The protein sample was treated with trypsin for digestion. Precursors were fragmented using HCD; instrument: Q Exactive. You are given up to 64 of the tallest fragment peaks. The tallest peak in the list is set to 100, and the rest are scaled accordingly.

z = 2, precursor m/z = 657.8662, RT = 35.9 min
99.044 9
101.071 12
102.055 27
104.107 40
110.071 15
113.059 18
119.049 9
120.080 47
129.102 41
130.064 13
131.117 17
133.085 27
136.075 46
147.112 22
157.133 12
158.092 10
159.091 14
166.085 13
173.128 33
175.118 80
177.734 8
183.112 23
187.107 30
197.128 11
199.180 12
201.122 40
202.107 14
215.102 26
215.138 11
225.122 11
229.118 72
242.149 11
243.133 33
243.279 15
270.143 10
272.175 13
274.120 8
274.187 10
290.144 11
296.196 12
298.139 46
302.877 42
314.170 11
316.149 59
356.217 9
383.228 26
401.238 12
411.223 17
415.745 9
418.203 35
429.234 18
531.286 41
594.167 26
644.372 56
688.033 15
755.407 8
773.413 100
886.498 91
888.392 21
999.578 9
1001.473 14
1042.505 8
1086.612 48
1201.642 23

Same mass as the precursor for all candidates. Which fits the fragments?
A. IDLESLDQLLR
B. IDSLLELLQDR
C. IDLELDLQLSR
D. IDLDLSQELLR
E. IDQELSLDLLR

The answer is B.

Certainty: very strong
Annotation: 101.071 is immonium Q, 102.055 is immonium E, 158.092 is y1-NH3+, 175.118 is y1+, 201.122 is a2+, 215.138 is internal LE-CO, 225.122 is internal LE-H2O, 229.118 is b2+, 242.149 is internal LQ, 243.133 is internal LE, 290.144 is y2+, 298.139 is b3-H2O+, 316.149 is b3+, 356.217 is internal LLE, 401.238 is a4+, 411.223 is b4-H2O+, 418.203 is y3+, 429.234 is b4+, 531.286 is y4+, 644.372 is y5+, 755.407 is y6-H2O+, 773.413 is y6+, 886.498 is y7+, 999.578 is y8+, 1086.612 is y9+, 1201.642 is y10+